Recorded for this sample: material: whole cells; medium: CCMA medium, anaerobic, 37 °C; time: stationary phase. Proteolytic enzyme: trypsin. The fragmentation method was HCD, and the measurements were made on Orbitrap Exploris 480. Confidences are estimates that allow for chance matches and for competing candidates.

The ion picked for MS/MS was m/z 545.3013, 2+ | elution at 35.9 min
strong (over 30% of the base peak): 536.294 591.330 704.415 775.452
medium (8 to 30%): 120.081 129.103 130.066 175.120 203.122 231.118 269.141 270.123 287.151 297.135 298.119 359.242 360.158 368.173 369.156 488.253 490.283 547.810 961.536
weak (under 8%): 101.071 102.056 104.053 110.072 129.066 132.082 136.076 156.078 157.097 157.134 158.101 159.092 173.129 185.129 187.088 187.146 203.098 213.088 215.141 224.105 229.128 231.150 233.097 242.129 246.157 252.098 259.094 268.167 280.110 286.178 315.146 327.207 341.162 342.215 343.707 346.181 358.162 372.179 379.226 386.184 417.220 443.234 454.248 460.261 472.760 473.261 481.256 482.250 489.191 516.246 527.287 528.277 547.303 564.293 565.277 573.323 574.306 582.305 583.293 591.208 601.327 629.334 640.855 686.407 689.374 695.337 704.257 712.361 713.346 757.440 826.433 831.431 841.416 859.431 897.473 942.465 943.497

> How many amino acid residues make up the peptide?
9 residues long.

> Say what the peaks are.
mz,ion
175.120,y1
246.157,y2
359.242,y3
490.283,y4
591.330,y5
704.415,y6
775.452,y7
961.536,y8
315.146,b2
386.184,b3
229.128,y2-NH3
342.215,y3-NH3
473.261,y4-NH3
573.323,y5-H2O
574.306,y5-NH3
686.407,y6-H2O
343.707,y6-H2O 2+
757.440,y7-H2O
379.226,y7-H2O 2+
472.760,y8-NH3 2+
297.135,b2-H2O
298.119,b2-NH3
368.173,b3-H2O
369.156,b3-NH3
481.256,b4-H2O
582.305,b5-H2O
583.293,b5-NH3
713.346,b6-H2O
826.433,b7-H2O
897.473,b8-H2O
101.071,a1
287.151,a2
536.294,precursor-H2O 2+
157.134,internal-AL-CO
185.129,internal-AL
187.146,internal-LT-CO
215.141,internal-LT
233.097,internal-TM
268.167,internal-ALT-H2O
286.178,internal-ALT
346.181,internal-LTM
417.220,internal-ALTM
104.053,imm M
159.092,imm W

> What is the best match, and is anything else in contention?
QWALTMLAR, almost certain, 99%

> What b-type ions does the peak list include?
b2 and b3.